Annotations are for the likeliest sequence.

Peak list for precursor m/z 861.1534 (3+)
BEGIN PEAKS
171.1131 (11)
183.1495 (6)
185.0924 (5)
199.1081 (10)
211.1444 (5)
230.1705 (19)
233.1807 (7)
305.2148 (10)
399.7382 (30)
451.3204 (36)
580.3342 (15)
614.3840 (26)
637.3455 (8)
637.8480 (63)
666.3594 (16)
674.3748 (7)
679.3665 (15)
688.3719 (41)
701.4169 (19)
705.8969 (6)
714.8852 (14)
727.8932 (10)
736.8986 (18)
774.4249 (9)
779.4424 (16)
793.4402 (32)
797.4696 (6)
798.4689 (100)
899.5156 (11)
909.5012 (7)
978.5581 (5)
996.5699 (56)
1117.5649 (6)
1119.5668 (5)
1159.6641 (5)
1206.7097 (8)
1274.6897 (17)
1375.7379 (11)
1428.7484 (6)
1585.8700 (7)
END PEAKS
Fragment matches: 171.1131 (TP-CO internal), 183.1495 (PL-CO internal), 185.0924 (PS internal), 199.1081 (TP internal), 211.1444 (PL internal), 305.2148 (intact tag), 399.7382 (y4++), 451.3204 (y1), 580.3342 (b5++), 614.3840 (y2), 637.8480 (b6++), 679.3665 (b7-H2O++), 688.3719 (b7++), 701.4169 (y3), 727.8932 (b8-H2O++), 736.8986 (b8++), 793.4402 (b9++), 798.4689 (y4), 899.5156 (y5), 978.5581 (y6-H2O), 996.5699 (y6), 1159.6641 (b5), 1206.7097 (y8), 1274.6897 (b6), 1375.7379 (b7), 1585.8700 (b9)
ID: [+304.2071]-GK[+304.2071]YSDDTPLPTPSYK[+304.2071] (confidence 0.99)
Elemental formula: C99[13C]21H188N20[15N]6O35
Theoretical neutral mass: 2580.4257 Da
Mass error: +4.9 ppm
Share of listed intensity explained: 81%
Bond coverage: 10 of 14
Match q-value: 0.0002
Source protein: Pre-mRNA-splicing factor ATP-dependent RNA helicase PRP16 (DHX38, Q92620)
Protein positions: 259-273
Organism: Homo sapiens
Observed mass: 2580.438 Da

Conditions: The sample: organism: Homo sapiens; influenza A virus; strain: A549; material: cells; fraction: F13. Cleavage enzyme: trypsin. Precursors were fragmented using HCD.